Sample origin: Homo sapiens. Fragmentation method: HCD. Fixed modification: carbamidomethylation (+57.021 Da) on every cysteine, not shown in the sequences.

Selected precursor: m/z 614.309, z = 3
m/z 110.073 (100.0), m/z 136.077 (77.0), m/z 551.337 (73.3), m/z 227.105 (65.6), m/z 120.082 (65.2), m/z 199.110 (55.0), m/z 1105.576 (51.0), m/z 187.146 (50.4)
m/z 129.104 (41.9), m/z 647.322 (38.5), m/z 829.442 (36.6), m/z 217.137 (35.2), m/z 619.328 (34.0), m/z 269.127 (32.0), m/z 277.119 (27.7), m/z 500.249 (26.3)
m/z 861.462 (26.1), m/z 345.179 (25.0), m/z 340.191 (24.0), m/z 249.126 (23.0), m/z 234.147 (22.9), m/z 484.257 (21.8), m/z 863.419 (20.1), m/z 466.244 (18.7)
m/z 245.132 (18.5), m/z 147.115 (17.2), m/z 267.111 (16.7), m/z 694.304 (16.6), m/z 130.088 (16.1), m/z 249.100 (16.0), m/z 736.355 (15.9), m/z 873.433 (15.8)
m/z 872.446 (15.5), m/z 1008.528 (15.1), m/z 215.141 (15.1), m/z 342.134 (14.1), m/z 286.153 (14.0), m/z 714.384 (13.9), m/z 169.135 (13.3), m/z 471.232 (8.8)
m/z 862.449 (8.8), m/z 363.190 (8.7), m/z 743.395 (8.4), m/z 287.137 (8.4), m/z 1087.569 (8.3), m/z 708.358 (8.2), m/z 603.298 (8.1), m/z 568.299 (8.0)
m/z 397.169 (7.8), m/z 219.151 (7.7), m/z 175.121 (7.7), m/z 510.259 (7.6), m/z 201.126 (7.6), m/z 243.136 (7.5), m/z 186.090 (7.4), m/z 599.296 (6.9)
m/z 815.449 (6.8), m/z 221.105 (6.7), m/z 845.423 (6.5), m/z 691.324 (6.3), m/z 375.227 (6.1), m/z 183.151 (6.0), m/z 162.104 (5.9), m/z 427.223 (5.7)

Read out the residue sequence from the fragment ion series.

The 3+ precursor at m/z 614.309 corresponds to a neutral mass of 1839.905 Da.

y ladder as read from the C-terminus, with water plus a proton (19.018) as the base:
y1 147.115: +128.097 = K
y2 234.147: +87.032 = S
y3 363.190: +129.043 = E
y4 500.249: +137.059 = H
y6 714.384: +214.135 = a gap that fits L/I + T (order open)
y7 861.462: +147.078 = F
y8 1008.528: +147.066 = F
y9 1105.576: +97.048 = P
The gap from the last y ion to the whole peptide (MH+) is 735.34, which corresponds to an open gap

b ions: N-terminus first, starting mass one proton (1.007):
b2 227.105: +226.098 = a gap that fits E + P (order open)
b3 340.191: +113.086 = L/I
b4 471.232: +131.041 = M
b5 599.296: +128.064 = Q
b6 736.355: +137.059 = H

From these steps alone: [226.098]LMQHPFF[214.135]HESK. Any L could be I.

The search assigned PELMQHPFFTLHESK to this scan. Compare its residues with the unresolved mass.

PE weighs 226.095, for the gap of 226.098.
TL weighs 214.132, for the gap of 214.135.
The peptide's calculated mass is 1839.898 Da.

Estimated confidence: 0.99
Fragment assignments: 147.115 -> y1 | 234.147 -> y2 | 363.190 -> y3 | 500.249 -> y4 | 714.384 -> y6 | 861.462 -> y7 | 1008.528 -> y8 | 1105.576 -> y9 | 872.446 -> y14^2 | 227.105 -> b2 | 340.191 -> b3 | 471.232 -> b4 | 599.296 -> b5 | 736.355 -> b6 | 129.104 -> y1-H2O | 130.088 -> y1-NH3 | 345.179 -> y3-H2O | 1087.569 -> y9-H2O | 863.419 -> y14-H2O^2 | 199.110 -> a2 | 708.358 -> a6 | 187.146 -> internal TL-CO | 215.141 -> internal TL | 243.136 -> internal EL | 245.132 -> internal LM | 249.100 -> internal HE-H2O | 249.126 -> internal FT | 267.111 -> internal HE | 397.169 -> internal MQH | 743.395 -> internal PFFTLH | 110.073 -> imm(H) | 120.082 -> imm(F)